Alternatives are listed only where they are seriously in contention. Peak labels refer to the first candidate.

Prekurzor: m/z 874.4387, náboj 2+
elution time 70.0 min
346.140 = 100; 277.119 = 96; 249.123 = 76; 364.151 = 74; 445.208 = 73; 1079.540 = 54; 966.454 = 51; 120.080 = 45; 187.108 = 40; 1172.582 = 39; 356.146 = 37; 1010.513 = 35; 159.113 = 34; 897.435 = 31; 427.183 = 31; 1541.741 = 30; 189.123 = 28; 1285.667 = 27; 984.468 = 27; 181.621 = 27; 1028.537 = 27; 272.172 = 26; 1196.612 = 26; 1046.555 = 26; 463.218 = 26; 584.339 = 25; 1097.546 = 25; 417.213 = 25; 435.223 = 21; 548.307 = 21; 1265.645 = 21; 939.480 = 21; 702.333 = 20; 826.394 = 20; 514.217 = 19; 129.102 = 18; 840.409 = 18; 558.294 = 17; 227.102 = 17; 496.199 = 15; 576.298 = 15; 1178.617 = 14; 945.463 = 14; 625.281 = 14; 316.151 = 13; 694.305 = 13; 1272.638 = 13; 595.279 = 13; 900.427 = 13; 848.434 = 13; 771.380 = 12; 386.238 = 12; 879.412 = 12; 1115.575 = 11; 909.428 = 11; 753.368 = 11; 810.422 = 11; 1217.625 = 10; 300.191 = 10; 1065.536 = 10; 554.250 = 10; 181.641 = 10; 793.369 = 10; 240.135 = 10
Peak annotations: 189.123 y2, 702.333 y7, 900.427 y9, 1028.537 y10, 1115.575 y11, 1172.582 y12, 1285.667 y13, 277.119 b2, 364.151 b3, 463.218 b4, 576.298 b5, 1046.555 b10, 1272.638 b12, 1010.513 y10-H2O, 1097.546 y11-H2O, 346.140 b3-H2O, 445.208 b4-H2O, 558.294 b5-H2O, 1541.741 b15-H2O, 771.380 b15-H2O²⁺, 249.123 a2, 435.223 a4, 548.307 a5, 159.113 internal SV-CO, 187.108 internal SV, 227.102 internal PE, 300.191 internal SVL, 316.151 internal ESV, 356.146 internal PEE, 386.238 internal LGSK, 427.183 internal PEEA, 514.217 internal PEEAS, 554.250 internal PTPEE, 625.281 internal PTPEEA, 120.080 imm(F)
Likeliest peptide: FESVLGSKPTPEEASVA (near certain, 99%)
Mods: none
Chemical formula: C77H122N18O28
Monoisotopic mass: 1746.8676 Da
Error: -2.7 ppm
Share of listed intensity explained: 66%
Cleavages seen: 10 of 16
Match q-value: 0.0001
Termini: one end was not made by the enzyme
Stretches of unproven order: F1-E2, P9-T10, P11-E12, E13-S15, V16-A17

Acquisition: Source species: Arabidopsis thaliana. Sample details: genotype: DCS1 overexpression (YFP tag); treatment: immunoprecipitation bait DCS1 (YFP tag). The peptides result from digestion with trypsin. Precursors were fragmented using HCD; instrument: Orbitrap Fusion.